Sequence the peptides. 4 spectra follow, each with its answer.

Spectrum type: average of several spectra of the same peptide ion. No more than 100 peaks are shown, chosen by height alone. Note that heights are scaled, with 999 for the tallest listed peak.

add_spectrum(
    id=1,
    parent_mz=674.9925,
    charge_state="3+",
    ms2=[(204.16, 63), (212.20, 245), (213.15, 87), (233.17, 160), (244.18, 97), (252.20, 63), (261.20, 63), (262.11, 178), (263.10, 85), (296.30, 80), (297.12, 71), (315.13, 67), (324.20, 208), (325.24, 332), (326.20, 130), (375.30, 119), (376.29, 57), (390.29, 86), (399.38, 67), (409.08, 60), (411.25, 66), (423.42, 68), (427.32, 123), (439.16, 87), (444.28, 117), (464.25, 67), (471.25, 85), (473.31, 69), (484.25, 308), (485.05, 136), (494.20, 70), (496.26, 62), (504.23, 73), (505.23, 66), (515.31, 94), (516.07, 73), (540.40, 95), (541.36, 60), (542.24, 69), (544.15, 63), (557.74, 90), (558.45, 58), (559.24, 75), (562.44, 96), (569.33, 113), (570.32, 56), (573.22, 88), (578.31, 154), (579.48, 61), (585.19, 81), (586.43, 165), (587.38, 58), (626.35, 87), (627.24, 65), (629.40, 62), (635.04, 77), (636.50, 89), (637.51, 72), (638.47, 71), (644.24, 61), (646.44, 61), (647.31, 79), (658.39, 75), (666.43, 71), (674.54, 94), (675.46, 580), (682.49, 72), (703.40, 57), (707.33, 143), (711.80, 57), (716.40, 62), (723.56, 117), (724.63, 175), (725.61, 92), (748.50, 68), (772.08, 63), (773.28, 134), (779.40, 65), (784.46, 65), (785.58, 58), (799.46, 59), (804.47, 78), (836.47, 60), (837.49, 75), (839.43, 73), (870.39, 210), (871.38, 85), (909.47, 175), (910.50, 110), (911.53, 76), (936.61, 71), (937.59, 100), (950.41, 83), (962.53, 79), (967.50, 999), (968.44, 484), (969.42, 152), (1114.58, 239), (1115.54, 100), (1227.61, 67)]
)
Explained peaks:
- y2 +GK, 204.16
- y4 +ME, 464.25
- y5 +N, 578.31
- y6 +E, 707.33
- y7 +Y, 870.39
- y8 +P, 967.50
- y8²⁺, 484.25
- y9 +F, 1114.58
- y9²⁺, 557.74
- y10 +L, 1227.61
- b3 +Q[Gln->pyro-Glu]VI, 324.20
- b4 +F, 471.25
- b5 +N, 585.19
- b6 +P, 682.49
- b8 +NL, 909.47
- b12²⁺, 723.56
- y8-NH3, 950.41
- b7-NH3, 779.40
- a3, 296.30
- y5+i, 579.48
- y7+i, 871.38
- y8+i, 968.44
- y9+i, 1115.54
Peptide call: Q[Gln->pyro-Glu]VIFNPNLFPYENMEGK, 0.99
Formula: C94H135N21O27S

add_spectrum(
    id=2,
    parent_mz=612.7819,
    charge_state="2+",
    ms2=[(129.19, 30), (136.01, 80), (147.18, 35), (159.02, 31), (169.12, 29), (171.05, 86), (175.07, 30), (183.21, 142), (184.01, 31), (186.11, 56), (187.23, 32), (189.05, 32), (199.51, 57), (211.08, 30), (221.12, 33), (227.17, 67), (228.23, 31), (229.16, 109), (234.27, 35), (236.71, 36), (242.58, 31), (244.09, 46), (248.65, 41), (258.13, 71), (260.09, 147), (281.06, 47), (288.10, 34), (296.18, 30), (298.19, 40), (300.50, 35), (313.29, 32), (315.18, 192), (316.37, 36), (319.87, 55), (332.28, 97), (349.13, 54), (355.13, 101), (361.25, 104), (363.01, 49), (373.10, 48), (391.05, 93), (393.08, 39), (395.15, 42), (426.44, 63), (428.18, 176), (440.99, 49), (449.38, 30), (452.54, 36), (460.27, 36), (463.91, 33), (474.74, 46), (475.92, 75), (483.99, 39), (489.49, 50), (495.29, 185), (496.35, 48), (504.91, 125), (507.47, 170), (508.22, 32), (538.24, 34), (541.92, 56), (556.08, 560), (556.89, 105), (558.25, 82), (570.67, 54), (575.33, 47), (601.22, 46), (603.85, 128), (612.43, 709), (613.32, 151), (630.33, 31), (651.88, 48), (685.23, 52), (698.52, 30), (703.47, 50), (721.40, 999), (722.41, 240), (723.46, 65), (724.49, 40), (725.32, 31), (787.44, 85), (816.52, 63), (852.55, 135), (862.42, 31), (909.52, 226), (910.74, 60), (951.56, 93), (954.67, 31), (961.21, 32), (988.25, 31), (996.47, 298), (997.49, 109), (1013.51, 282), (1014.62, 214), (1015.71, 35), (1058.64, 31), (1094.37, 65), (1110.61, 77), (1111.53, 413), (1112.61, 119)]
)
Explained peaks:
- y1 +K, 147.18
- y3 +GQ, 332.28
- y4 +Y, 495.29
- y6 +PE, 721.40
- y6²⁺, 361.25
- y7 +M, 852.55
- y8 +G, 909.52
- y9 +S, 996.47
- y10 +N[Deamidated], 1111.53
- y10²⁺, 556.08
- b2 +LN[Deamidated], 229.16
- b6, 601.22
- y1-H2O, 129.19
- y3-NH3, 315.18
- y6-H2O, 703.47
- b2-H2O, 211.08
- b3-H2O, 298.19
- b4-H2O, 355.13
- a3, 288.10
- parent-H2O²⁺, 603.85
- Imm-Y, 136.01
- y4+i, 496.35
- y6+i, 722.41
- y9+i, 997.49
- y10+i, 1112.61
Peptide call: LN[Deamidated]SGMPEYGQK, 0.99
Formula: C52H81N13O19S

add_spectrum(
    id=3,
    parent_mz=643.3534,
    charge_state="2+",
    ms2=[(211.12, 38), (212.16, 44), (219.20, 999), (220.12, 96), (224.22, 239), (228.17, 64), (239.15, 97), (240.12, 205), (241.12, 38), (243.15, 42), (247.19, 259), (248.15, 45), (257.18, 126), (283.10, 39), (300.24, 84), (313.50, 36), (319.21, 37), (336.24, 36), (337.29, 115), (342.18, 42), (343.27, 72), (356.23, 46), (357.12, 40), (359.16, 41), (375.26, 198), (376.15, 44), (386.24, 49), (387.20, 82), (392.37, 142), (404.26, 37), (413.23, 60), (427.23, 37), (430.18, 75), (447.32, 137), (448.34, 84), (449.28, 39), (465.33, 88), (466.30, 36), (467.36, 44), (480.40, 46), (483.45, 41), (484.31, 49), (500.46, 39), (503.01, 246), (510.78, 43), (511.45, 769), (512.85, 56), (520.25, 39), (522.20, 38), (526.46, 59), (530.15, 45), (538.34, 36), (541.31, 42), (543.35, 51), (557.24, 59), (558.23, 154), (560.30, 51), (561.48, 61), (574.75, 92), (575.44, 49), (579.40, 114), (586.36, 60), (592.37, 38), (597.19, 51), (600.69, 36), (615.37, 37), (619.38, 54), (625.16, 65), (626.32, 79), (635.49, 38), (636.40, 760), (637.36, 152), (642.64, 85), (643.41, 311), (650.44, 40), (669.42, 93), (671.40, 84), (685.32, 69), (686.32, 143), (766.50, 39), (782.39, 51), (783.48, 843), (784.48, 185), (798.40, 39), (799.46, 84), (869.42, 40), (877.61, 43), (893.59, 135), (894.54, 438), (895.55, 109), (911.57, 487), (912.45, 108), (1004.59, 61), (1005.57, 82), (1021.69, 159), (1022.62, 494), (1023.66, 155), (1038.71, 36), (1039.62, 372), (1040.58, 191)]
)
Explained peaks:
- y3 +L[Label:13C(6)]AK, 337.29
- y4 +Q, 465.33
- y5 +N, 579.40
- y6 +G, 636.40
- y7 +F, 783.48
- y7²⁺, 392.37
- y8 +Q, 911.57
- y9 +Q, 1039.62
- b2 +FV, 247.19
- b3 +Q, 375.26
- b5 +QF, 650.44
- y4-H2O, 447.32
- y6-NH3, 619.38
- y7-NH3, 766.50
- y8-NH3, 894.54
- a2, 219.20
- b3+i, 376.15
- y4+i, 466.30
- y6+i, 637.36
- y7+i, 784.48
- y8-NH3+i, 895.55
- y8+i, 912.45
- y9+i, 1040.58
Peptide call: FVQQFGNQL[Label:13C(6)]AK, 0.99
Formula: C53[13C]6H90N16O16

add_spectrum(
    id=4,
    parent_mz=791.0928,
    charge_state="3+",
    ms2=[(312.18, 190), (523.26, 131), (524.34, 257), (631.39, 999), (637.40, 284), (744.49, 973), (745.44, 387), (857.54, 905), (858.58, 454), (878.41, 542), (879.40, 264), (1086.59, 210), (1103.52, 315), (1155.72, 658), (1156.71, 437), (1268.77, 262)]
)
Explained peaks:
- y6, 744.49
- y7 +L, 857.54
- y10 +ANL, 1155.72
- y11 +I, 1268.77
- b8, 878.41
- b10 +PQ, 1103.52
- b3-H2O, 312.18
- b10-NH3, 1086.59
- y6+i, 745.44
- y7+i, 858.58
- b8+i, 879.40
- y10+i, 1156.71
Peptide call: ITDAYAENPQIANLLL[Label:13C(6)]APYFK, 0.90
Formula: C105[13C]6H169N25O32

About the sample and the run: The biological material was derived from Escherichia coli. Fragmentation: HCD. MS2 resolution: low (0.5 m/z tolerance).